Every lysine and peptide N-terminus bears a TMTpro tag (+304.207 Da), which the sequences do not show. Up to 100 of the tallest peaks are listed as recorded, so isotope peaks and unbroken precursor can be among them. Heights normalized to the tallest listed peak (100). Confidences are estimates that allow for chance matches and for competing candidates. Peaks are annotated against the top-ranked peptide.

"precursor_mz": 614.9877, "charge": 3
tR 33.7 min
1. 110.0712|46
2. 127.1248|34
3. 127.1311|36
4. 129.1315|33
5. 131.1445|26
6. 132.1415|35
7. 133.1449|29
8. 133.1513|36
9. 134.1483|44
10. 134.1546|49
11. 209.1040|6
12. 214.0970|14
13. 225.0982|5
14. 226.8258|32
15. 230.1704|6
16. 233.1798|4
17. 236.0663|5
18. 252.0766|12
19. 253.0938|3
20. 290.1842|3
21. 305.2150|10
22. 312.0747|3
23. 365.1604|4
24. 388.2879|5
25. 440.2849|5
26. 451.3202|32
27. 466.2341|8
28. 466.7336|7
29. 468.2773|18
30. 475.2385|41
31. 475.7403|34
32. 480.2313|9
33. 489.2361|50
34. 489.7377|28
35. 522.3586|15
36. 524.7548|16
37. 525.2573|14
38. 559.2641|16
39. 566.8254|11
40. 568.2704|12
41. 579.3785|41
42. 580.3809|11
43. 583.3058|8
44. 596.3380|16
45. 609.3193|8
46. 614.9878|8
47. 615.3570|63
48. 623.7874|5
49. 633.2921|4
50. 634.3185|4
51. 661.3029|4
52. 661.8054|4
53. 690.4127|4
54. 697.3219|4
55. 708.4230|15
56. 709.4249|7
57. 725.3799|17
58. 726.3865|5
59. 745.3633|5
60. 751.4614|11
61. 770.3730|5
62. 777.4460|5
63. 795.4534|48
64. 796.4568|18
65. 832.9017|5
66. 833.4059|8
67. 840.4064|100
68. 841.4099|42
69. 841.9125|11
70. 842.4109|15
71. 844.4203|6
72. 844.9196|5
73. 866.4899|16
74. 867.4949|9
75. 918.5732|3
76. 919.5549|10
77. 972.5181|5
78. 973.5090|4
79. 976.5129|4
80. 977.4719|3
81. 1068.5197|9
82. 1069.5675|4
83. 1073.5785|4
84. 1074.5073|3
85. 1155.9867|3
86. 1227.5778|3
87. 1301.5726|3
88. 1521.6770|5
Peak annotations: 451.3202 y1; 522.3586 y2; 579.3785 y3; 708.4230 y4; 795.4534 y5; 866.4899 y6; 468.2773 b1; 596.3380 b2; 725.3799 b3; 840.4064 b4; 977.4719 b5; 489.2361 b5²⁺; 524.7548 b6²⁺; 568.2704 b7²⁺; 661.3029 b9²⁺; 690.4127 y4-H2O; 777.4460 y5-H2O; 480.2313 b5-H2O²⁺; 559.2641 b7-H2O²⁺; 623.7874 b8-H2O²⁺; 440.2849 a1; 614.9878 parent³⁺; 209.1040 HA internal; 225.0982 DH-CO internal; 253.0938 DH internal; 110.0712 Imm-H; 305.2150 tag ion; 127.1248 reporter; 127.1311 reporter; 129.1315 reporter; 131.1445 reporter; 132.1415 reporter; 133.1449 reporter; 133.1513 reporter; 134.1483 reporter; 134.1546 reporter; 489.7377 b5²⁺ 13C; 525.2573 b6²⁺ 13C; 580.3809 y3 13C; 661.8054 b9²⁺ 13C; 709.4249 y4 13C; 726.3865 b3 13C; 796.4568 y5 13C; 841.4099 b4 13C; 842.4109 b4 13C2; 867.4949 y6 13C
Proposed peptide: YQEDHASEGAK, probability 99%
Modified residues: only the fixed ones
Intensity explained: 72%
Species: Bdellovibrio bacteriovorus
Observed mass: 1841.941 Da

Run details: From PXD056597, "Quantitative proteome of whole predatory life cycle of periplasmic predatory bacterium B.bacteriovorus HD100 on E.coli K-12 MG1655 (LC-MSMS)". The biological material was derived from Bdellovibrio bacteriovorus HD100. The sample: strain: HD100 and K-12 MG1655; material: cell pellet; genotype: wild type; medium: Ca/HEPES buffer. Proteolysis was carried out with trypsin. Instrument = Orbitrap Fusion Lumos.